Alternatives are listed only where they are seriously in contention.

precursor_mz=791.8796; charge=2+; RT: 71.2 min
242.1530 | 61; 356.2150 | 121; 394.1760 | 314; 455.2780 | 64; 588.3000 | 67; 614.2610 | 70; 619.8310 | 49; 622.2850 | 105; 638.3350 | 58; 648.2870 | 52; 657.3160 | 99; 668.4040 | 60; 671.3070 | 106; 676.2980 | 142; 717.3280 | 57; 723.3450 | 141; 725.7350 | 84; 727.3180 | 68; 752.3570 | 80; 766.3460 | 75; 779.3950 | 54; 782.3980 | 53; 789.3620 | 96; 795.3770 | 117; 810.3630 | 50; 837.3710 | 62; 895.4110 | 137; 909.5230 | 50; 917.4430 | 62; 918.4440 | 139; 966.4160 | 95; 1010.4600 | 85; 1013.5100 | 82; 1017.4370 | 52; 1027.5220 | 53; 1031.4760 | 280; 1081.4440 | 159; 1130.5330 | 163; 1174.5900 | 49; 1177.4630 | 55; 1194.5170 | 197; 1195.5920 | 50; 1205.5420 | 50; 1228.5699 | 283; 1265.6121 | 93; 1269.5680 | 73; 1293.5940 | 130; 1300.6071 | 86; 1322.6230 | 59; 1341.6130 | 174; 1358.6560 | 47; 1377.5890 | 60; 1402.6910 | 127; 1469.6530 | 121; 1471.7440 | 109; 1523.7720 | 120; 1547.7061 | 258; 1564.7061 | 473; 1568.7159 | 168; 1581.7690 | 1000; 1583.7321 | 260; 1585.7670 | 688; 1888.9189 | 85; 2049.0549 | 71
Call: LQIW[Dioxidation]DTAGQESFR
Probability correct: 40%
Alternative assignments: -
Observed mass: 1581.745 Da
Ion assignments: y11 (1341.6130) | y6 (723.3450) | y8 (895.4110) | y12 (1469.6530) | y11++ (671.3070) | b6 (789.3620) | y9 (1010.4600) | b8 (917.4430) | b2 (242.1530)

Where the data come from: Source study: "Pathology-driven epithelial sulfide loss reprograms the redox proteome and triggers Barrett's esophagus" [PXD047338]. The origin of the sample is Homo sapiens. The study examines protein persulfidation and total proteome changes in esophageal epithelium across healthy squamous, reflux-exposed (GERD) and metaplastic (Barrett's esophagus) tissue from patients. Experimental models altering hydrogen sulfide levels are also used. Sample details: material: esophageal biopsy. Protease: trypsin. Mass spectrometer: timsTOF Pro 2.